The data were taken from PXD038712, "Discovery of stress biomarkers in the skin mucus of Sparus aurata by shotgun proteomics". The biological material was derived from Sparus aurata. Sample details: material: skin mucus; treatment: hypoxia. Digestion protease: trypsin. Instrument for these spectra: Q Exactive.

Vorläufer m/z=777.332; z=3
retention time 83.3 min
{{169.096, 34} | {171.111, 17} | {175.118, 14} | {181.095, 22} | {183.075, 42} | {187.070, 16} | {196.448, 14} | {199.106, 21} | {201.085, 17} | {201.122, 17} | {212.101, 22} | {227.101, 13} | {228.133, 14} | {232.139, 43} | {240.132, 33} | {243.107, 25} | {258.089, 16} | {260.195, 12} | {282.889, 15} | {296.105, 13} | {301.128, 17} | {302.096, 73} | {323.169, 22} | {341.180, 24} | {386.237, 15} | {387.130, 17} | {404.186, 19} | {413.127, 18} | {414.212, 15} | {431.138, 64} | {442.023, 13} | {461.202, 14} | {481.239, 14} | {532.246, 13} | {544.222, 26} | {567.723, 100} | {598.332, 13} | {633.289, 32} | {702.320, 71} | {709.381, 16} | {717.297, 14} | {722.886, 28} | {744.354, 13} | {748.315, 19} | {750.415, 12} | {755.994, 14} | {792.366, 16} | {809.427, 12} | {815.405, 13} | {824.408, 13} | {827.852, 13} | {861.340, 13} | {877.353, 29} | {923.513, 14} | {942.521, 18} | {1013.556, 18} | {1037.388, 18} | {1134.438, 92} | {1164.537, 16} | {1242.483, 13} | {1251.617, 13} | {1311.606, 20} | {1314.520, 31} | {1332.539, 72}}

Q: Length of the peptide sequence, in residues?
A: It has 22 residues.

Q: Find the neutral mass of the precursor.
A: 2328.974 Da, i.e. (m/z − 1.00728) × 3.

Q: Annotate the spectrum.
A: 169.096 is PA internal | 171.111 is TP-CO internal | 175.118 is y1 | 181.095 is TP-H2O internal | 183.075 is b2-H2O | 187.070 is AD internal | 199.106 is TP internal | 201.085 is b2 | 212.101 is NP internal | 228.133 is LN internal | 232.139 is y2 | 240.132 is PAA internal | 258.089 is PC(cam) internal | 302.096 is ADD internal | 341.180 is PAAT internal | 387.130 is PC(cam)E internal | 404.186 is y4 | 413.127 is b4-H2O | 431.138 is b4 | 532.246 is y5 | 544.222 is b5 | 567.723 is y10(2+) | 633.289 is y6 | 717.297 is y13(2+) | 748.315 is y7 | 827.852 is y16-H2O(2+) | 877.353 is y8 | 1037.388 is y9 | 1134.438 is y10 | 1314.520 is y12-H2O | 1332.539 is y12

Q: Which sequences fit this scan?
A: (ac)-SADDLNPAATPTPC(cam)EDTQGDGR 99%

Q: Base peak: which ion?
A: Ion: y10(2+). m/z: 567.723. Corresponds to the last 10 residues (PCEDTQGDGR), charge 2+.

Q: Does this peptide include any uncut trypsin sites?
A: No missed sites.

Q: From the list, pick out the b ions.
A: b2, b4 and b5.